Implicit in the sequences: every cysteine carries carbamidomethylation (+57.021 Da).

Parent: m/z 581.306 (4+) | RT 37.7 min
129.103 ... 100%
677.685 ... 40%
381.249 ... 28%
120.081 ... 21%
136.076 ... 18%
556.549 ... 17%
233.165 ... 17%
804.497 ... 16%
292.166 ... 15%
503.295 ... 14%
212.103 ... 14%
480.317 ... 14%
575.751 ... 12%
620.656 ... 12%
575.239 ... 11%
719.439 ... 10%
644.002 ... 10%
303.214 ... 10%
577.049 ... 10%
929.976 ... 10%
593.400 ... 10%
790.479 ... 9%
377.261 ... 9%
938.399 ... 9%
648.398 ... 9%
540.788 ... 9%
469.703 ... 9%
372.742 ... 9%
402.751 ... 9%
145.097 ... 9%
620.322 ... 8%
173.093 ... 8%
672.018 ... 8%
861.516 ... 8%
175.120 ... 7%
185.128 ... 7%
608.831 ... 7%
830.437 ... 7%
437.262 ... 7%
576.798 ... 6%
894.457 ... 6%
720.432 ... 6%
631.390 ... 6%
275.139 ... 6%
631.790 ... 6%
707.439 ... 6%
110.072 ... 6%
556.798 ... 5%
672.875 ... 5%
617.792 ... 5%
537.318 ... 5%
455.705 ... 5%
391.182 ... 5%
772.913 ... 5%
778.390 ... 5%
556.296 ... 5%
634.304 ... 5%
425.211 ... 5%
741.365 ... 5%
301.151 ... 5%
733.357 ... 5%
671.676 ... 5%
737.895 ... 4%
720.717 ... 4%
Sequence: YKTAAENAEKVEDELKAEKR
Probability correct: 0.99
Elemental formula: C99H164N28O36
Cleavages seen: 14 of 19
Protein match: Leucine-rich repeat flightless-interacting protein 2 (LRRFIP2, Q9Y608)
Location: 661-680
Precursor neutral mass: 2321.195 Da
What each peak is:
imm. Y	136.076
y1	175.120
b2-NH3	275.139
b2	292.166
y2	303.214
y6++	372.742
b8++	425.211
y7++	437.262
y4	503.295
p-H2O++++	576.798
p-NH3++++	577.049
y10++	608.831
y16+++	620.322
y16+++ M+1	620.656
y5	631.390
y17+++	644.002
y11++	672.875
y18+++	677.685
y13++	772.913
y15++	894.457
y16++	929.976

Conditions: Sample: Homo sapiens. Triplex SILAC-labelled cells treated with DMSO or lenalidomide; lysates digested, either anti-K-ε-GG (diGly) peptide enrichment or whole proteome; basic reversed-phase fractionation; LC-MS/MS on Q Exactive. Sample details: extract: whole proteome; method: triplex SILAC (light/medium/heavy), basic reversed-phase fractionation, Q Exactive; silac mix: light DMSO, medium lenalidomide 1 uM, heavy lenalidomide 10 uM; fraction: 12. The peptides result from digestion with trypsin. The technique used to fragment the peptides was HCD.